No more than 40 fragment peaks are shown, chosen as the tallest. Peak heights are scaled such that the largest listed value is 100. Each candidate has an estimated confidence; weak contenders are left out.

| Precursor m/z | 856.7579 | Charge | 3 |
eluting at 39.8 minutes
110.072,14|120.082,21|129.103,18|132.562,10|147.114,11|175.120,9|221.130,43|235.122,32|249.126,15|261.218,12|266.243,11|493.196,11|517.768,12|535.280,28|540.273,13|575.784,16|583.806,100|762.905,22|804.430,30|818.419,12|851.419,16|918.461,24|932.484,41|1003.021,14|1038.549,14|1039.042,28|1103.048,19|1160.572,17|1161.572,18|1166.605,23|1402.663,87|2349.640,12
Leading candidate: TFDEAGITAVFLDPHQGGFIEGPK with a sodium ion in place of a proton (+21.982 Da); the site is not settled
Estimated confidence: about even, 40%
Runners-up: other - about even, 60%
Neutral mass: 2567.252 Da
Assignments: [(110.072, "Imm-H"), (120.082, "Imm-F"), (129.103, "y1-18"), (147.114, "y1"), (221.130, "a2"), (235.122, "int. PH"), (249.126, "b2"), (493.196, "b4"), (535.280, "y10^2"), (583.806, "y11^2"), (804.430, "y8"), (932.484, "y9"), (1003.021, "y19^2"), (1038.549, "y20^2"), (1039.042, "y20^2 13C"), (1103.048, "y21^2"), (1160.572, "y22^2"), (1166.605, "y11"), (1402.663, "b13")]

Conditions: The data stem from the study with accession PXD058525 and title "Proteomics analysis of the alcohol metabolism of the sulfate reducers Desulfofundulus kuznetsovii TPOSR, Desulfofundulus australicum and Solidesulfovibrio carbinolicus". Conditions of this sample: material: cells; genotype: wild type; treatment: electron donor: ethanol; dose: 20 mM; medium: sulfate basal medium with cobalt and vitamin B12; time: mid-exponential phase. The digesting enzyme was trypsin. The instrument was Orbitrap Exploris 480, and the fragmentation method was HCD.